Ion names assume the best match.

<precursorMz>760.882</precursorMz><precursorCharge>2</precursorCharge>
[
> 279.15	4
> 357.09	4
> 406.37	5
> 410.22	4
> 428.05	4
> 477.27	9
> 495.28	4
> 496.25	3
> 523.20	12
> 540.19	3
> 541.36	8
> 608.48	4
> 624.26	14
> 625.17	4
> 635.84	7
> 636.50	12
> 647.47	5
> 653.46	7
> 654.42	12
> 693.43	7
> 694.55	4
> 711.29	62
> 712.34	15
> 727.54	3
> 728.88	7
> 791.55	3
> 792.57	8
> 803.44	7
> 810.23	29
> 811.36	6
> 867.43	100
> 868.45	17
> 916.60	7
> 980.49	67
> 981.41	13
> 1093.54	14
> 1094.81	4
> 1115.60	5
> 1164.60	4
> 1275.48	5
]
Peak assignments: 477.27 is y4; 624.26 is y5 +M[Oxidation]; 711.29 is y6 +S; 810.23 is y7 +V; 867.43 is y8 +G; 980.49 is y9 +L; 1093.54 is y10 +I; 1164.60 is y11 +A; 357.09 is b4; 541.36 is b6 +AI; 654.42 is b7 +L; 1115.60 is b12; 1275.48 is b13 +C[Carbamidomethyl]; 410.22 is b5-18; 523.20 is b6-18; 636.50 is b7-18; 693.43 is b8-18; 792.57 is b9-18; 625.17 is y5 iso1; 694.55 is b8-18 iso1; 712.34 is y6 iso1; 811.36 is y7 iso1; 868.45 is y8 iso1; 981.41 is y9 iso1
Leading candidate: LGAN[Deamidated]AILGVSM[Oxidation]AC[Carbamidomethyl]AR
ID confidence: probable, 95%
Molecular formula: C62H109N19O21S2
Monoisotopic mass: 1519.7487 Da
Backbone bonds with an ion: 10 of 14
Organism: Bacillus subtilis
Neutral mass: 1519.749 Da
Order not shown by the fragments: L1-N4, A14-R15

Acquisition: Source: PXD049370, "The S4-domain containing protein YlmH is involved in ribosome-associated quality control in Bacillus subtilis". Material from Bacillus subtilis subsp. subtilis str. 168 was analysed. Sample details: strain: 168; material: cells; medium: LB; extract: anti-FLAG affinity pull-down, in-gel tryptic digest. Digestion protease: trypsin. MS used: Q Exactive Plus. MS2 resolution: low (0.5 m/z tolerance).